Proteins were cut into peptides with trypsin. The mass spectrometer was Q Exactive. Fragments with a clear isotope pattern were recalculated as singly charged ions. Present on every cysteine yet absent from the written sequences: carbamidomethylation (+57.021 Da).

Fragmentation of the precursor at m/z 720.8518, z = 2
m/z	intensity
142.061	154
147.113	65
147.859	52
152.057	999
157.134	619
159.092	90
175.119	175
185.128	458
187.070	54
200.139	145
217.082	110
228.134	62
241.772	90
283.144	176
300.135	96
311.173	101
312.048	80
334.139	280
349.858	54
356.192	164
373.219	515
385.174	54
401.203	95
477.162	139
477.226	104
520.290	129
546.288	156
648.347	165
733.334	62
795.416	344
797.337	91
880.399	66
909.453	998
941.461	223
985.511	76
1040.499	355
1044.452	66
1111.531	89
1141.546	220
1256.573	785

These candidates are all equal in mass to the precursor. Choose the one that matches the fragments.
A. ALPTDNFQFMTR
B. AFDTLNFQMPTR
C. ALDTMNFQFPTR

Result: C, ALDTMNFQFPTR.

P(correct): 99%
Peak labels: 157.134 is a2; 175.119 is y1; 185.128 is b2; 217.082 is int DT; 356.192 is y3-NH3; 373.219 is y3; 401.203 is b4; 520.290 is y4; 648.347 is y5; 795.416 is y6; 909.453 is y7; 1040.499 is y8; 1141.546 is y9; 1256.573 is y10